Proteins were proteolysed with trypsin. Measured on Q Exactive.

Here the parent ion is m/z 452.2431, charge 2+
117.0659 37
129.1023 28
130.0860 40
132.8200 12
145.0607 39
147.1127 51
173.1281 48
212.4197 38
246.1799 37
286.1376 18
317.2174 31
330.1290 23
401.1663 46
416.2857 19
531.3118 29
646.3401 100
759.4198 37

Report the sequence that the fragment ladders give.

For the precursor at m/z 452.2431 in charge state 2+, the neutral mass is 902.472 Da.

y-ion series, C-terminus onward, starting at 19.018 (water plus a proton):
y1 147.1127: +128.0949 = K
y2 246.1799: +99.0672 = V
y3 317.2174: +71.0375 = A
y4 416.2857: +99.0683 = V
y5 531.3118: +115.0261 = D
y6 646.3401: +115.0283 = D
y7 759.4198: +113.0797 = L/I
Remainder from the last y ion to MH+: 144.06 = maybe G + S; order not shown

What the steps support is [gap 144.06]LDDVAVK; they leave the rest open. L = Leu or Ile.

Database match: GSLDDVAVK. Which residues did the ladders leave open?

GS accounts for the 144.06 gap (calc. 144.053).
The whole peptide comes to 902.471 Da, against 902.472 measured.

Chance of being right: 0.99
Fragment matches: y1 (147.1127); y2 (246.1799); y3 (317.2174); y4 (416.2857); y5 (531.3118); y6 (646.3401); y7 (759.4198); b2 (145.0607); y1-H2O (129.1023); y1-NH3 (130.0860); a2 (117.0659); internal DVA (286.1376); internal DDV (330.1290); internal DDVA (401.1663)